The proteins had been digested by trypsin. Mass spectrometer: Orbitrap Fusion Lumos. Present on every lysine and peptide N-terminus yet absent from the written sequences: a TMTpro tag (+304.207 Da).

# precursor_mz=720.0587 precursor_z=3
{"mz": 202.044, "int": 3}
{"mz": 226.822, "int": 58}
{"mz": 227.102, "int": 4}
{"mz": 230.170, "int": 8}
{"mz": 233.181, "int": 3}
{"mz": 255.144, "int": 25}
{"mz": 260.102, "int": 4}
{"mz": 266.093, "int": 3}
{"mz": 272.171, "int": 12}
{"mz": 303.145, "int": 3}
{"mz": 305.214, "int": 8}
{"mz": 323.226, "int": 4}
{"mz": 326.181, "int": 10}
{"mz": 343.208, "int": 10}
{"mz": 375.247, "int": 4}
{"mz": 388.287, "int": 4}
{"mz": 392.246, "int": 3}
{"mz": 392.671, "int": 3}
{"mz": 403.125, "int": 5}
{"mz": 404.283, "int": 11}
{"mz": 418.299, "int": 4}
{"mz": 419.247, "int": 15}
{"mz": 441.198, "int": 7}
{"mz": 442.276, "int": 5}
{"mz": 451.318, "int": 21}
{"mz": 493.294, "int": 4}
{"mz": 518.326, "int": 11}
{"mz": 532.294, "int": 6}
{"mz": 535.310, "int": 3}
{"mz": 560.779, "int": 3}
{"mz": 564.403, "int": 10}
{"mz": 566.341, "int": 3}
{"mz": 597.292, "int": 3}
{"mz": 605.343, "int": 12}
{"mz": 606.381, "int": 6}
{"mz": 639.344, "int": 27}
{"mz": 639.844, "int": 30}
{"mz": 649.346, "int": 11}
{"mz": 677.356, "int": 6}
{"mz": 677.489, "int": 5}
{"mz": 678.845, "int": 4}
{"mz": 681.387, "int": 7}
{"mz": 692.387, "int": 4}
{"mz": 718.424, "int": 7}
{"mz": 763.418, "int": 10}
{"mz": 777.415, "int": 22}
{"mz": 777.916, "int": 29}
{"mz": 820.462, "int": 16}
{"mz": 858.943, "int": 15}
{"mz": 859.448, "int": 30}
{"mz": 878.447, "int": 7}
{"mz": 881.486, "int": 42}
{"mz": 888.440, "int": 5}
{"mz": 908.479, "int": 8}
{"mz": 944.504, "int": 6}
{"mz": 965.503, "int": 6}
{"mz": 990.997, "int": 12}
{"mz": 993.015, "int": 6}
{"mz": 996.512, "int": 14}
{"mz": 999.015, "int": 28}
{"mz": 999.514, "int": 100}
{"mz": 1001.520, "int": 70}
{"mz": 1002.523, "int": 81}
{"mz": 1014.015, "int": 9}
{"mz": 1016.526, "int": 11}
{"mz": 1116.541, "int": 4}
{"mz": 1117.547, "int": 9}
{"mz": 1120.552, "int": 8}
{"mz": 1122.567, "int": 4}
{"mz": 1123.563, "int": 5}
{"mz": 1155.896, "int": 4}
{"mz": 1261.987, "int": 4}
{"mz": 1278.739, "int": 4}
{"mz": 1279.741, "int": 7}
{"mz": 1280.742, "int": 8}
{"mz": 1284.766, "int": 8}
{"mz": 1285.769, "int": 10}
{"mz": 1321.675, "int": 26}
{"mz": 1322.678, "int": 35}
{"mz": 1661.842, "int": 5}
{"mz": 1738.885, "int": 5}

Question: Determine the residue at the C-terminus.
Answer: That is arginine (R).

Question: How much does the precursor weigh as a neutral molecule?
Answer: Result 2157.154 Da; calc: (m/z − 1.00728) × 3.

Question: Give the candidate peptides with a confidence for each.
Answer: VNYRPEVDYIYVAPR (confidence 99%)

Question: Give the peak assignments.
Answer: y2 at 272.171, y3 at 343.208, y4 at 442.276, y5 at 605.343, y6 at 718.424, y7 at 881.486, y8 at 996.512, y11 at 1321.675, b1 at 404.283, b2 at 518.326, b3 at 681.387, b4 2+ at 419.247, b6 2+ at 532.294, b8 2+ at 639.344, b10 2+ at 777.415, b11 2+ at 858.943, b12 2+ at 908.479, y2-NH3 at 255.144, y3-NH3 at 326.181, b4-NH3 at 820.462, int. PEVD at 441.198, intact tag at 305.214, b8 2+ 13C at 639.844, b10 2+ 13C at 777.916, b11 2+ 13C at 859.448, y11 13C at 1322.678